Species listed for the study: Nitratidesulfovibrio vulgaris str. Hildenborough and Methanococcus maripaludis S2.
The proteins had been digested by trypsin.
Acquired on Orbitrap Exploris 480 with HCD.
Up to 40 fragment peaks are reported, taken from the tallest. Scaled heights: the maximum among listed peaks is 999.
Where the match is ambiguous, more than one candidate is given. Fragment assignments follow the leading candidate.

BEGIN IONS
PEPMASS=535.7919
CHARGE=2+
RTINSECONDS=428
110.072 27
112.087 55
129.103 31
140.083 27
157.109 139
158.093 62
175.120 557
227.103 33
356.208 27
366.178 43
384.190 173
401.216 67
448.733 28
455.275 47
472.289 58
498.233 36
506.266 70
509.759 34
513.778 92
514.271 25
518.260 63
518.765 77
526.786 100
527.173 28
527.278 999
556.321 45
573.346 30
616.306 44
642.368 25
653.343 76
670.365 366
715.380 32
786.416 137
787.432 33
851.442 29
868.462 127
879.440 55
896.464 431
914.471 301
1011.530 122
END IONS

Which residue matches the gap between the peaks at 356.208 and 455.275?
The gap amounts to 99.067; the matching residue is valine (V) at residue mass 99.068.

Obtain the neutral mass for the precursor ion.
1069.569 Da, from (m/z − 1.00728) × 2.

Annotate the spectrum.
  527.278 parent-NH3²⁺
  175.120 y1
  896.464 b8
  670.365 b6
  914.471 y8
  384.190 y3-NH3
  157.109 y1-H2O
  786.416 y7
  868.462 a8
  526.786 parent-H2O²⁺
  653.343 b6-NH3
  401.216 y3
  158.093 y1-NH3
  879.440 b8-NH3
  112.087 immonium R-NH3
  455.275 b4
  556.321 b5
  616.306 y5
  498.233 y4-NH3
  227.103 internal PE
  715.380 y6
  448.733 b8²⁺
  356.208 b3
  642.368 a6

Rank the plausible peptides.
RQAVTNPER
Est. probability: 99%
Could also be: -